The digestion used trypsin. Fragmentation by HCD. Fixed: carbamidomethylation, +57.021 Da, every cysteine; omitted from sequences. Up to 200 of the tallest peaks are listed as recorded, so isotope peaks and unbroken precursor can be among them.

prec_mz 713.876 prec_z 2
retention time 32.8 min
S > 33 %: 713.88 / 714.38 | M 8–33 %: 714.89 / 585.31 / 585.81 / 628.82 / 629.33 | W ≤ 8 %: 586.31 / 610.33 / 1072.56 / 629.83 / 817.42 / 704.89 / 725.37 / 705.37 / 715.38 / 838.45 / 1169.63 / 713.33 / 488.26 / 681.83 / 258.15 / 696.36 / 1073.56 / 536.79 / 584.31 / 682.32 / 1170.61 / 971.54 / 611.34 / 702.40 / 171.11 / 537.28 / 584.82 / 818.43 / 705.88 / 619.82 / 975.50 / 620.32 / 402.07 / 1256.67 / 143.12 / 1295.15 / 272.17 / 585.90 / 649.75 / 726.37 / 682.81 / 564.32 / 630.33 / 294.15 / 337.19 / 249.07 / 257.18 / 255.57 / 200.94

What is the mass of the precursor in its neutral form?
M = (m/z − 1.00728) × 2 = 1425.737 Da.

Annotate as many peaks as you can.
{"713.88": "parent++", "714.38": "parent++ M+1", "714.89": "parent++ M+2", "585.31": "y11++", "585.81": "y11++ M+1", "628.82": "y12++", "629.33": "y12++ M+1", "586.31": "y11++ M+2", "610.33": "y6", "1072.56": "y10", "629.83": "y12++ M+2", "817.42": "b8", "725.37": "y7", "705.37": "parent-NH3++", "715.38": "parent++ M+3", "838.45": "y8", "1169.63": "y11", "488.26": "y9++", "258.15": "b3", "1073.56": "y10 M+1", "536.79": "y10++", "611.34": "y6 M+1", "702.40": "b7", "171.11": "b2", "537.28": "y10++ M+1", "818.43": "b8 M+1", "705.88": "parent-NH3++ M+1", "619.82": "y12-H2O++", "975.50": "y9", "620.32": "y12-H2O++ M+1", "143.12": "a2", "272.17": "y2", "726.37": "y7 M+1", "630.33": "y12++ M+3", "337.19": "b4-H2O"}

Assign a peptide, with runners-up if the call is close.
AVSPPHLDGPPSPR
Estimated confidence: 0.99

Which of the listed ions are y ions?
y2, y6, y7, y8, y9, y10, y11 and y12.

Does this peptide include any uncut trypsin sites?
No.

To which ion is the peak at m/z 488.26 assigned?
m/z 488.26 = y9++; the last 9 residues (HLDGPPSPR), charge 2+.

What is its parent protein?
Protein PML (PML, P29590), residues 516 to 529.